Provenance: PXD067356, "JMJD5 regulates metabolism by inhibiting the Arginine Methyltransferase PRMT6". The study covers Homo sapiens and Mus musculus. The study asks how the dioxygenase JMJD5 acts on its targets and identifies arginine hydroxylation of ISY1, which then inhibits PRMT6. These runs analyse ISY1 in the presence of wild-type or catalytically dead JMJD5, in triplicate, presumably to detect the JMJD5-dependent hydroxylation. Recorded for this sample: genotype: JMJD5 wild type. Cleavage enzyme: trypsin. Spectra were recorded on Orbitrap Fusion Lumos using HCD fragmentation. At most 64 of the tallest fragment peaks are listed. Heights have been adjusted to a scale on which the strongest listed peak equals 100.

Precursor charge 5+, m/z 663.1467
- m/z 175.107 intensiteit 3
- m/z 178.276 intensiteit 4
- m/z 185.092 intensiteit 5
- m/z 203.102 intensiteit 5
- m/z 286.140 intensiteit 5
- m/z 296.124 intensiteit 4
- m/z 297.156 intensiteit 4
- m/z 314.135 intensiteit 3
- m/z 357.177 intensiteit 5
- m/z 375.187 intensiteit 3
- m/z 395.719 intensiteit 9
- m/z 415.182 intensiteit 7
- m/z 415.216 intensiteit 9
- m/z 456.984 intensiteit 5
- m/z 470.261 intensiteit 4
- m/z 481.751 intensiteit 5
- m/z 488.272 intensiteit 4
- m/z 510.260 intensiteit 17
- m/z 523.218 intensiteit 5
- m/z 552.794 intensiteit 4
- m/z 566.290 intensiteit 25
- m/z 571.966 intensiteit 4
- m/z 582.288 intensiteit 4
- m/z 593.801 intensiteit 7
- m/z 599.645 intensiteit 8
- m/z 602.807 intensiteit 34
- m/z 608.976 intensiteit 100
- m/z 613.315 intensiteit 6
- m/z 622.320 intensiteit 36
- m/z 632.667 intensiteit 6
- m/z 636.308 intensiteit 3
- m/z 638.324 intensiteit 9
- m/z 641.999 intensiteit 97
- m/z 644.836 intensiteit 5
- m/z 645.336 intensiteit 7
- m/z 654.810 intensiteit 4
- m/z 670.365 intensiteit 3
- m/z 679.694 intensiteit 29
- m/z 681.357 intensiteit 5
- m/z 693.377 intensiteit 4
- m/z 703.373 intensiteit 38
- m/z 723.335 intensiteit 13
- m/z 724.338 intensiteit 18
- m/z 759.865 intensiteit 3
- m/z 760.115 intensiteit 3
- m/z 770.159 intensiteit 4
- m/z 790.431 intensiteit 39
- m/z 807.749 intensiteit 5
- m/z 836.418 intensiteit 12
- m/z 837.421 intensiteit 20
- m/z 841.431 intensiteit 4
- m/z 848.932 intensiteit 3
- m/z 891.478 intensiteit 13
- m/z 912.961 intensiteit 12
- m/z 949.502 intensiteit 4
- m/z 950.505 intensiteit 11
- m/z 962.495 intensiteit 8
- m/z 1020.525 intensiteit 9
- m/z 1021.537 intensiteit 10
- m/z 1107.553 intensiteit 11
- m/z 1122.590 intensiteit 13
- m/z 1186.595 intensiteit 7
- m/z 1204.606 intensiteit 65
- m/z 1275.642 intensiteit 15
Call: RGSVDRMRGLDPSTPAQVIAPSETPSSSSVVK
Certainty: 90%
Formula: C138H235N43O49S
Backbone bonds with an ion: 12 of 31
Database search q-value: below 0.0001
Protein match: Phosphatidate phosphatase LPIN1 (LPIN1, Q14693)
Protein positions: 122-153
Organism: Homo sapiens
Observed mass: 3310.697 Da
Peak labels: int PS at 185.092; int GLD at 286.140; int PSE-H2O at 296.124; int PAQ at 297.156; int PSE at 314.135; int STPA at 357.177; y8 2+ at 395.719; int PSET at 415.182; b11 3+ at 415.216; b14 3+ at 510.260; b16 3+ at 566.290; int PSTPAQ at 582.288; y12-H2O 2+ at 593.801; y12 2+ at 602.807; b17 3+ at 608.976; b11-H2O 2+ at 613.315; b11 2+ at 622.320; y13 2+ at 638.324; b18 3+ at 641.999; b19 3+ at 679.694; y7 at 693.377; b20 3+ at 703.373; y8 at 790.431; b23 3+ at 807.749; b24 3+ at 841.431; b16 2+ at 848.932; y9 at 891.478; b17 2+ at 912.961; b18 2+ at 962.495; y10 at 1020.525; y11 at 1107.553; y12-H2O at 1186.595; y12 at 1204.606; y13 at 1275.642
Looks chimeric with: TTTALISLSC(cam)EK/2 at m/z 662.34, with b2 at 203.102; b4 at 375.187; b5 at 488.272; y4 at 523.218; y6 at 723.335; y7 at 836.418; y8 at 949.502